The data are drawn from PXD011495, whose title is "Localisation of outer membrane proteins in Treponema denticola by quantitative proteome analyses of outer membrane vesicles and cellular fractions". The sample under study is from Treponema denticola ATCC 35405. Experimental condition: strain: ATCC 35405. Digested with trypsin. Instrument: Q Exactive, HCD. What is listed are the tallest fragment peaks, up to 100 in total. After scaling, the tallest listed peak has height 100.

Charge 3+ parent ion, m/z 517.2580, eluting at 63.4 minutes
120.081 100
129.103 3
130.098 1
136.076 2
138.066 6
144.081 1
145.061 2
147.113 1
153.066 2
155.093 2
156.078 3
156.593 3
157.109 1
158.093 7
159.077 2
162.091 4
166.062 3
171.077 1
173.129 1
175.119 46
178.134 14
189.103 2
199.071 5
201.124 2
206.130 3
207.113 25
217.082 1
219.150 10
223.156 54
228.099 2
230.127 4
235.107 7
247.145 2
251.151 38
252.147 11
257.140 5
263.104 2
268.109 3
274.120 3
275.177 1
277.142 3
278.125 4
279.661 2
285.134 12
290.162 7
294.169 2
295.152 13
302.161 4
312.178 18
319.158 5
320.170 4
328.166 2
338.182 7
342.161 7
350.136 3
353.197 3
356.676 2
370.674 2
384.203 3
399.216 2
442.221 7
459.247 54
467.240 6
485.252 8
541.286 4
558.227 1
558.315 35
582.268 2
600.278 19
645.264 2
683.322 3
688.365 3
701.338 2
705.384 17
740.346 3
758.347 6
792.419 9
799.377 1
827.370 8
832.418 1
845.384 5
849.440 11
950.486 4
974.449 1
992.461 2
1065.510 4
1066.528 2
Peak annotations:
  120.08 imm. F
  223.16 a2
  459.25 y3
  175.12 y1
  251.15 b2
  558.32 y4
  207.11 internal-SF-CO
  600.28 b5
  312.18 y2
  705.38 y5
  295.15 y2-NH3
  285.13 internal-FH
  849.44 y7
  219.15 internal-FV-CO
  792.42 y6
  485.25 b4
  827.37 b8-H2O
  442.22 y3-NH3
  235.11 internal-SF
  338.18 b3
  342.16 b6-H2O^2+
  158.09 y1-NH3
  467.24 b4-H2O
  758.35 b7
  199.07 internal-DT-H2O
  845.38 b8
  257.14 internal-FH-CO
  950.49 y8
  320.17 b3-H2O
  230.13 y3^2+
  1065.51 y9
  541.29 y4-NH3
  384.20 internal-VFH
  350.14 internal-SFD
  683.32 b6-H2O
  353.20 y5^2+
  156.59 y2^2+
  582.27 b5-H2O
  247.15 internal-FV
  201.12 internal-IS
  263.10 internal-FD
  279.66 y4^2+
  294.17 y2-H2O
  159.08 internal-TG
  370.67 b7-H2O^2+
  145.06 internal-GS
  217.08 internal-DT
  832.42 y7-NH3
  157.11 y1-H2O
  173.13 internal-IS-CO
Ranked matches:
1. HISFDTGSFVFHR [0.99]
PTMs: none | Molecular formula: C72H100N20O19 | Calculated monoisotopic mass: 1548.7474 Da | Bonds covered: 11 of 12 | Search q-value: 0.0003 | Protein match: Transcription elongation factor GreA (greA, Q73J81) | Protein positions: 302-314 | Taxon: Treponema denticola | Order taken from the database: H1-I2